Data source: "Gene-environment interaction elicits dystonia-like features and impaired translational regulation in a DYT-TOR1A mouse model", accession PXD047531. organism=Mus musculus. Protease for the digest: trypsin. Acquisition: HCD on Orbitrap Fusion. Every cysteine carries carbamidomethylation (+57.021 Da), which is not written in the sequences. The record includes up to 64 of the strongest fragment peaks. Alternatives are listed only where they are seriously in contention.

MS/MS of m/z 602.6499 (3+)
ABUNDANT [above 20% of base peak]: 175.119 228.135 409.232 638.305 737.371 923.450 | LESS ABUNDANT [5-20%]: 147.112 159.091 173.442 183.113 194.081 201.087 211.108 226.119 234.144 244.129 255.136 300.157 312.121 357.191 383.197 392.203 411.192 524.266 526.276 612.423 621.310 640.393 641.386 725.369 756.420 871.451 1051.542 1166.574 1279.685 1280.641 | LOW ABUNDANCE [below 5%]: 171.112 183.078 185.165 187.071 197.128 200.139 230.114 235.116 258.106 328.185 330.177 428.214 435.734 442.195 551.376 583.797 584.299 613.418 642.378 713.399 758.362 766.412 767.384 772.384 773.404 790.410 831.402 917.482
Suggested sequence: VQEAVLDKWVNDPHR, 99%
Modified residues: none
Chemical formula: C80H124N24O24
Precursor error: +3.2 ppm
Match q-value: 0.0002
Protein match: Golgi phosphoprotein 3 (Golph3, Q9CRA5)
Precursor neutral mass: 1804.928 Da
Order not shown by the fragments: V1-Q2, E3-A4, V5-L6, P13-H14
Ion assignments:
- 159.091: imm(W)
- 171.112: int. AV
- 175.119: y_1
- 183.078: int. EA-H2O
- 200.139: a_2
- 201.087: int. EA
- 211.108: b_2-NH3
- 228.135: b_2
- 244.129: int. DK
- 300.157: int. EAV
- 328.185: int. VLD
- 392.203: y_3-NH3
- 409.232: y_3
- 411.192: b_4-NH3
- 428.214: b_4
- 524.266: y_4
- 526.276: y_8²⁺
- 583.797: y_9²⁺
- 584.299: y_9²⁺+i
- 638.305: y_5
- 737.371: y_6
- 923.450: y_7
- 1051.542: y_8
- 1166.574: y_9